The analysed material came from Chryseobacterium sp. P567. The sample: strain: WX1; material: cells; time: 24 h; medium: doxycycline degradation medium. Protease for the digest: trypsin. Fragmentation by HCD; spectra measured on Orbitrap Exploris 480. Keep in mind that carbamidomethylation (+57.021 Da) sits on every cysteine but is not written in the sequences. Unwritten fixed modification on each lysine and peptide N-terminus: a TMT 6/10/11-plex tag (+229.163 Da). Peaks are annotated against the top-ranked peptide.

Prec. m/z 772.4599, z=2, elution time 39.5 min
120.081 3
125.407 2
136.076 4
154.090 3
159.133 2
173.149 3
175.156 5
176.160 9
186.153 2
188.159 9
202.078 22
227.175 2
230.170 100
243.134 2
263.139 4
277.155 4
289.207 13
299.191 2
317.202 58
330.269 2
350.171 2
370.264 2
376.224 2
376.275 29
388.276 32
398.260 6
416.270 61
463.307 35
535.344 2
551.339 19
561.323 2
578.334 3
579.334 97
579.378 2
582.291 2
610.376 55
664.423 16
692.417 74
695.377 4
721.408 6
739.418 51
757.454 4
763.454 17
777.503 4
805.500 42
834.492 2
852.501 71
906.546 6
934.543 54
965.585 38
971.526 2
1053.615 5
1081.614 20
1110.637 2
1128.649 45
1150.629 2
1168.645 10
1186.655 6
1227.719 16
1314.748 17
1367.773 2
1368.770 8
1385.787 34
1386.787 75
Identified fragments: y_1 +K 376.275 | y_2 +S 463.307 | y_3 +F 610.376 | y_4 +E 739.418 | y_5 +L 852.501 | y_6 +I 965.585 | y_7 +Y 1128.649 | y_8 +V 1227.719 | b_1 +S 317.202 | b_2 +V 416.270 | b_3 +Y 579.334 | b_4 +I 692.417 | b_5 +L 805.500 | b_6 +E 934.543 | b_7 +F 1081.614 | b_8 +S 1168.645 | y_4-H2O 721.408 | y_5-H2O 834.492 | y_7-H2O 1110.637 | b_2-H2O 398.260 | b_3-H2O 561.323 | b_8-H2O 1150.629 | a_1 289.207 | a_2 388.276 | a_3 551.339 | a_4 664.423 | a_5 777.503 | a_6 906.546 | a_7 1053.615 | prec-H2O 2+ 763.454 | internal IL 227.175 | internal LE 243.134 | internal VY 263.139 | internal YI 277.155 | internal VYI 376.224 | immonium F 120.081 | immonium Y 136.076 | intact tag 230.170
ID: SVYILEFSK - 0.99
Calculated monoisotopic mass: 1542.9063 Da
Mass error: -0.7 ppm
Backbone bonds with an ion: 8 of 8
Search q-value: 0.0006
Residues the ladder does not order: none